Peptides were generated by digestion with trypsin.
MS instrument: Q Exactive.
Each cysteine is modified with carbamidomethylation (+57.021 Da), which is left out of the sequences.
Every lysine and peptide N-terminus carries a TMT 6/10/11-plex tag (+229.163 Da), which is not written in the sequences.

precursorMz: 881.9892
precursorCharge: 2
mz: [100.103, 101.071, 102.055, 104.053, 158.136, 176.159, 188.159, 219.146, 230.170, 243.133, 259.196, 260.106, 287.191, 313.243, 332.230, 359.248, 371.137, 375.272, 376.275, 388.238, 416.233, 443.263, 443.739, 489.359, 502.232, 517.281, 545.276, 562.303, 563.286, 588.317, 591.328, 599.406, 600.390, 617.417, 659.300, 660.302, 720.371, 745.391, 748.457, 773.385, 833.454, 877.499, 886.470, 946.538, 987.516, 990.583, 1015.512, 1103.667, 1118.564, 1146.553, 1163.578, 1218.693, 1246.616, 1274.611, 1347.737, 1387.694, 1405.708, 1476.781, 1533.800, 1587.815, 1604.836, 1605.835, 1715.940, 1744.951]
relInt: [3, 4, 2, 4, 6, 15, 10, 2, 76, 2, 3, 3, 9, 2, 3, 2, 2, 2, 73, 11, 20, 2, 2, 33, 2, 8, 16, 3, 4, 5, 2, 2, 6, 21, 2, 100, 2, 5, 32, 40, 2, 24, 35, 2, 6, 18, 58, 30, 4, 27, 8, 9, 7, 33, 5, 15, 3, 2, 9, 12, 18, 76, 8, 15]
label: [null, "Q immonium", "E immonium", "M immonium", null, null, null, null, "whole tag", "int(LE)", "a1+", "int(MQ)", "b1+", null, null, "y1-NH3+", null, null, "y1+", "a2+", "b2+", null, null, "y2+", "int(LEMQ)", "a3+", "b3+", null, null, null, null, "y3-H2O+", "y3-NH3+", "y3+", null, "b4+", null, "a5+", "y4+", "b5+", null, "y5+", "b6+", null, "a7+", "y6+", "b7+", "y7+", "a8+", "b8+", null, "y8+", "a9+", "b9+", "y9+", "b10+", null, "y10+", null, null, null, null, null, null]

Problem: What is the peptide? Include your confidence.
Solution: GEEDLLEMQIK - high